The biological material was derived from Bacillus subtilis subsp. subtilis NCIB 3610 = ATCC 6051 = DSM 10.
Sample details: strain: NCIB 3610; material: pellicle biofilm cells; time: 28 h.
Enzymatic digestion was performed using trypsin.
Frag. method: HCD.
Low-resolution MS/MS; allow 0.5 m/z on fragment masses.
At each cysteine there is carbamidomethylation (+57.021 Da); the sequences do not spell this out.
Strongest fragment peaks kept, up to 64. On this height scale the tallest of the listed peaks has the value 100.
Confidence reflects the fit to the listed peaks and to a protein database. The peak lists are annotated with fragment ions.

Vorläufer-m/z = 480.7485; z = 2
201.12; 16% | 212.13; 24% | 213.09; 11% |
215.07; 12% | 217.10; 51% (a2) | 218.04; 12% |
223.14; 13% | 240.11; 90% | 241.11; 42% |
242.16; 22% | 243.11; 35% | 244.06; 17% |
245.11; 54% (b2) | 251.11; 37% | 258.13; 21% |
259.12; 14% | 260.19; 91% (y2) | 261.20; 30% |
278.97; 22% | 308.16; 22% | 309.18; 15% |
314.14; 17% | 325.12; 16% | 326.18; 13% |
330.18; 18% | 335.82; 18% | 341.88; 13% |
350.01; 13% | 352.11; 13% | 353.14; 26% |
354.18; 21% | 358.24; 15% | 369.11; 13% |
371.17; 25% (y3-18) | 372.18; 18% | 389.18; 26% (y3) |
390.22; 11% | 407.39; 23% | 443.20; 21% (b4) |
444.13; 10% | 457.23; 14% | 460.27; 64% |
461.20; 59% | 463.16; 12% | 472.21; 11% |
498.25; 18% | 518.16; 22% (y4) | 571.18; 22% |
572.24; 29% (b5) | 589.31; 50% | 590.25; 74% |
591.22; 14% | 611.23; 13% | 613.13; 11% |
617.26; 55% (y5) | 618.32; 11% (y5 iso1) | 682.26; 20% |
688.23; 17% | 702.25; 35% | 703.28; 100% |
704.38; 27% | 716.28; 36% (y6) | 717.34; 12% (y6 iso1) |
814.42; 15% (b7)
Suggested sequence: DEVVEEIK - firm
Molecular formula: C41H69N9O17
Theoretical neutral mass: 959.4811 Da
Error: +1.4 ppm
Bonds covered: 6 of 7
Source protein: Nitrite reductase [NAD(P)H] (nasD, P42435)
Taxon: Bacillus subtilis
Neutral mass: 959.482 Da
Residues the ladder does not order: D1-E2